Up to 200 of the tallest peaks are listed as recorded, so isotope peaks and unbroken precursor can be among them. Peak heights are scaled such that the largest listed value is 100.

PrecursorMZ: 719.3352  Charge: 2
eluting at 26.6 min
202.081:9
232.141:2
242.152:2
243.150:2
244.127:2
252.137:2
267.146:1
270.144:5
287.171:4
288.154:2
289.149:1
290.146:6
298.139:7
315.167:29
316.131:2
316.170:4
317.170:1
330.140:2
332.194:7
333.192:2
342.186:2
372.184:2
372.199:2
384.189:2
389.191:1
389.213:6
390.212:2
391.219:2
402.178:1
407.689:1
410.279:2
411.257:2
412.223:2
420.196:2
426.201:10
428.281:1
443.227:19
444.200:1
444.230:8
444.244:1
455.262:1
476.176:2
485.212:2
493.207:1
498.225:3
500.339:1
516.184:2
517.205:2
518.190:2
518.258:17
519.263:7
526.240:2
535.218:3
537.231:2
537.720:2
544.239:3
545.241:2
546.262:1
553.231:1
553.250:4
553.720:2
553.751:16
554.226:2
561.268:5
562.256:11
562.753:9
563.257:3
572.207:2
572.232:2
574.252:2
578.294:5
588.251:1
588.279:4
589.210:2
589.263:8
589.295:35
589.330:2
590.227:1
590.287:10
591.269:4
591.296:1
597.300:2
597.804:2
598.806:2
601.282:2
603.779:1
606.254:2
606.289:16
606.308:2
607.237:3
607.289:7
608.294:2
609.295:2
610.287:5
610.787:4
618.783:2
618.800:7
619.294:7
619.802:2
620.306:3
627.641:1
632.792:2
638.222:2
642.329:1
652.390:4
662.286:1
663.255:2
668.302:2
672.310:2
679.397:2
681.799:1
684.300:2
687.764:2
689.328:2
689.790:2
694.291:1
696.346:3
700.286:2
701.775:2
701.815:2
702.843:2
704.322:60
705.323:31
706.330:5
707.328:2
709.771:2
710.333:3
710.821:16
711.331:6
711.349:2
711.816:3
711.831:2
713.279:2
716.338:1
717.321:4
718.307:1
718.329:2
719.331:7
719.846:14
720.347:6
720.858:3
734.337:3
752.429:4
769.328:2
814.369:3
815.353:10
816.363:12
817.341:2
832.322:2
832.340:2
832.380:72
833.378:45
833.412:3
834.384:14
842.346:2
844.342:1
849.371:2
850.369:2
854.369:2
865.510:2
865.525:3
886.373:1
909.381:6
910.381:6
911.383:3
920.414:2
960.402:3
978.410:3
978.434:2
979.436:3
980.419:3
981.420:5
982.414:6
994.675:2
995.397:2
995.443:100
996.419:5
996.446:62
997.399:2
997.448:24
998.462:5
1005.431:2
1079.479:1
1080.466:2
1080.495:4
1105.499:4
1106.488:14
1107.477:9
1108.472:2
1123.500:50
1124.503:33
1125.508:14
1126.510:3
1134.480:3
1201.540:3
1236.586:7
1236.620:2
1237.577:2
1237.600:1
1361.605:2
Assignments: 202.081 = b2 | 242.152 = int. IQ | 287.171 = a3 | 290.146 = y2 | 298.139 = b3-NH3 | 315.167 = b3 | 316.170 = b3 isotope | 317.170 = b3 2nd isotope | 372.184 = y3-NH3 | 389.213 = y3 | 390.212 = y3 isotope | 407.689 = y7-H2O^2+ | 426.201 = b4-NH3 | 443.227 = b4 | 444.230 = b4 isotope | 498.225 = y8^2+ | 518.258 = y4 | 519.263 = y4 isotope | 535.218 = int. QYQD | 553.250 = y9-H2O^2+ | 562.256 = y9^2+ | 562.753 = y9^2+ isotope | 563.257 = y9^2+ 2nd isotope | 578.294 = a5 | 588.279 = b5-H2O | 589.263 = b5-NH3 | 589.295 = y5 | 606.289 = b5 | 607.289 = b5 isotope | 608.294 = b5 2nd isotope | 610.287 = y10-NH3^2+ | 610.787 = y10-NH3^2+ isotope | 618.800 = y10^2+ | 704.322 = y6 | 705.323 = y6 isotope | 706.330 = y6 2nd isotope | 707.328 = y6 3rd isotope | 710.333 = p-H2O^2+ | 710.821 = p-NH3^2+ | 716.338 = b6-H2O | 717.321 = b6-NH3 | 718.329 = b6-NH3 isotope | 719.331 = p^2+ | 814.369 = y7-H2O | 815.353 = y7-NH3 | 832.340 = b7-NH3 | 832.380 = y7 | 833.378 = y7 isotope | 834.384 = y7 2nd isotope | 849.371 = b7 | 850.369 = b7 isotope | 920.414 = b8 | 978.410 = y8-NH3 | 995.443 = y8 | 996.446 = y8 isotope | 997.448 = y8 2nd isotope | 1105.499 = y9-H2O | 1123.500 = y9 | 1124.503 = y9 isotope | 1125.508 = y9 2nd isotope | 1126.510 = y9 3rd isotope | 1236.586 = y10 | 1237.600 = y10 isotope
Suggested sequence: SNIQYQDAEVDR
Match confidence: 99%
PTMs: none; Molecular formula: C59H92N18O24; Theoretical neutral mass: 1436.6532 Da; Precursor error: +1.8 ppm; Intensity explained: 69%; Bonds covered: 9 of 11; Residues the ladder does not order: S1-N2, D11-R12

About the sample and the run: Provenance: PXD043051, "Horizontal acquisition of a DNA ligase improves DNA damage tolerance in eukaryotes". The sample originates from Adineta vaga. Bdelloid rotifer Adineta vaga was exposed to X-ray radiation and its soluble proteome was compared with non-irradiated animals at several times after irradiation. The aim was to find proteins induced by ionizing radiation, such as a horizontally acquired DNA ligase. Protein digestion was performed with trypsin. Which instrument? timsTOF Pro.